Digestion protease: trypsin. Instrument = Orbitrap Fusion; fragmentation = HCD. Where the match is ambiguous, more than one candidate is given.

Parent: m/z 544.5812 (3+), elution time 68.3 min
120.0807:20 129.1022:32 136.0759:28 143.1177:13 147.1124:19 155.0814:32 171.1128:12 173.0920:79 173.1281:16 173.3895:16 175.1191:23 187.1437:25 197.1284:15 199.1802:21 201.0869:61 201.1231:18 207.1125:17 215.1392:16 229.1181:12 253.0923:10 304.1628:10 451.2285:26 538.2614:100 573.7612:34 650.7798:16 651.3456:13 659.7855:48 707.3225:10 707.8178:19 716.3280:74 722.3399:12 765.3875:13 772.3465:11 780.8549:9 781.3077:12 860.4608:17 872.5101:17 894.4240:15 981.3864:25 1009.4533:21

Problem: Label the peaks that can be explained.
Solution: {"y1": 175.1191, "y2": 304.1628, "y3": 451.2285, "y4": 538.2614, "y5": 651.3456, "y6": 765.3875, "y7": 894.4240, "y8": 1009.4533, "y9(2+)": 573.7612, "y11(2+)": 659.7855, "y12(2+)": 716.3280, "y13(2+)": 780.8549, "b2": 201.0869, "b9": 981.3864, "y11-18(2+)": 650.7798, "y12-18(2+)": 707.3225, "y12-17(2+)": 707.8178, "a2": 173.0920, "int. IG-28": 143.1177, "int. IG": 171.1128, "int. IS-28": 173.1281, "int. IS": 201.1231, "int. DH": 253.0923, "Imm-F": 120.0807}

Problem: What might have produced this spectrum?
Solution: AEIGDHDENISFER
Confidence: very strong, 99%